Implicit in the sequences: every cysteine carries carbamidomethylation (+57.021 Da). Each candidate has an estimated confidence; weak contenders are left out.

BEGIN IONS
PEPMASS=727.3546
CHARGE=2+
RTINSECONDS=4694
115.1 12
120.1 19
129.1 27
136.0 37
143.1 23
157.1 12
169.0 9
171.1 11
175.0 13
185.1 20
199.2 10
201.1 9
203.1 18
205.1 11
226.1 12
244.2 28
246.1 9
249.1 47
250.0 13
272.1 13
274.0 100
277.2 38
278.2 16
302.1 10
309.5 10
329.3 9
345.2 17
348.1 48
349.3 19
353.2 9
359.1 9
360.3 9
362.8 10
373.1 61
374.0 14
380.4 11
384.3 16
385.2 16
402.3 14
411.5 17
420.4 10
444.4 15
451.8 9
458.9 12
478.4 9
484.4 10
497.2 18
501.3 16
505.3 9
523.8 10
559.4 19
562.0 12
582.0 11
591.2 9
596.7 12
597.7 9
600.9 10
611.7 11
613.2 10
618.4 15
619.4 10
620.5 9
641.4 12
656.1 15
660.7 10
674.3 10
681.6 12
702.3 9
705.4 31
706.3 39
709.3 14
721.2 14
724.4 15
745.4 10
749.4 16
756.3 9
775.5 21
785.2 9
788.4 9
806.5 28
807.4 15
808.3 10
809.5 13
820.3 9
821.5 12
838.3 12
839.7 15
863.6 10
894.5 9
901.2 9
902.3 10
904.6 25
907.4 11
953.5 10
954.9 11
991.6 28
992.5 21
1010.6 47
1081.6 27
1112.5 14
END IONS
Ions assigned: y2 +PK 244.2 | y4 +GT 402.3 | y7 +DTS 705.4 | y8 +T 806.5 | y9 +F 953.5 | y10 +G 1010.6 | y11 +A 1081.6 | b1 +[+43.0058]-V 143.1 | b2 +M 274.0 | b3 +V 373.1 | b4 +A 444.4 | b5 +G 501.3 | b7 +FT 749.4 | a1 115.1 | a2 246.1 | y3 or a3 345.2 | Imm-F 120.1 | b3 iso1 374.0 | y8 iso1 807.4
Sequence: [+43.0058]-VMVAGFTDTSGTPK (0.90)
Modified residues: carbamylation on the N-terminus; Elemental formula: C62H100N16O22S; Calculated mass: 1452.6919 Da; Bond coverage: 9 of 13; Order taken from the database: D8-S10, G11-T12, P13-K14

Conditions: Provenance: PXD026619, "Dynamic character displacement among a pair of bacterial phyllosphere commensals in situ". The study's record names Rhizobium sp. Leaf68 and Sphingomonas sp. Leaf257. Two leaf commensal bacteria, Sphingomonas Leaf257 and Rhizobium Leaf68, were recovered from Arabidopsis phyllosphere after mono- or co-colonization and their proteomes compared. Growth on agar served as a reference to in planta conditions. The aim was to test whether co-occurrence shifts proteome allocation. Proteins were proteolysed with trypsin. Fragmentation by HCD; spectra measured on Orbitrap Fusion. The fragment scans are low resolution (about ±0.5 m/z).